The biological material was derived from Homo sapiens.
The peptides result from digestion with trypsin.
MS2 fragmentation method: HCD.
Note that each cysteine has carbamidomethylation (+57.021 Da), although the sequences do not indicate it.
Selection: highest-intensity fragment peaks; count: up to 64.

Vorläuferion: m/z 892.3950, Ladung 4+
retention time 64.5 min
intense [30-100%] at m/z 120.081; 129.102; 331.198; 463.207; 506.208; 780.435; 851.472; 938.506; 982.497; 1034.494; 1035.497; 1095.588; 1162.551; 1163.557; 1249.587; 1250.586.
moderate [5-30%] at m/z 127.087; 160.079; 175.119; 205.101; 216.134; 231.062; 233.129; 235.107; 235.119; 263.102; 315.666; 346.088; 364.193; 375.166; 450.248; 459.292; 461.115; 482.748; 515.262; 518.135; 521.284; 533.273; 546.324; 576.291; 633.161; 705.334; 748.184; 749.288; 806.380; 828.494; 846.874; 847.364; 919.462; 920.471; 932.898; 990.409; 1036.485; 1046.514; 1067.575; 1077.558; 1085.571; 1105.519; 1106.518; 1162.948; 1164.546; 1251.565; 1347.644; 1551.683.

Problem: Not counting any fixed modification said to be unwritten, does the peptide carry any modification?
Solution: No, none to report.

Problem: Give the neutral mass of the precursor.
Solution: The neutral mass is 3565.551 Da, from (m/z − 1.00728) × 4.

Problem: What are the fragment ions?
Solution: 331.198 [y3], 459.292 [y4], 546.324 [y5], 780.435 [y7], 851.472 [y8], 938.506 [y9], 1085.571 [y10], 846.874 [y15++], 932.898 [y17++], 990.409 [y18++], 1162.948 [y21++], 216.134 [b2], 533.273 [b5], 315.666 [b6++], 364.193 [b7++], 982.497 [b10], 1095.588 [b11], 129.102 [y1-H2O], 1067.575 [y10-H2O], 515.262 [b5-H2O], 482.748 [b10-H2O++], 231.062 [internal DD], 235.107 [internal FS], 235.119 [internal PH], 263.102 [internal FD], 346.088 [internal DDD], 450.248 [internal PHSK], 461.115 [internal DDDD], 120.081 [imm(F)]

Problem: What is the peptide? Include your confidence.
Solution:
  KSPYGPPPTGLFDDDDGDDDDDFFSAPHSKPSK (99%)

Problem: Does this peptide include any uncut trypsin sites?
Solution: Yes, 1; the enzyme did not cut after K1.

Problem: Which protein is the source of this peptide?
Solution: WASH complex subunit 2A (WASHC2A, Q641Q2), residues 440 to 472; it is shared, with other genes numbering 1.

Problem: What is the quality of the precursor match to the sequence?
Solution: Against the calculated m/z of 892.3931, the error is +2.1 ppm.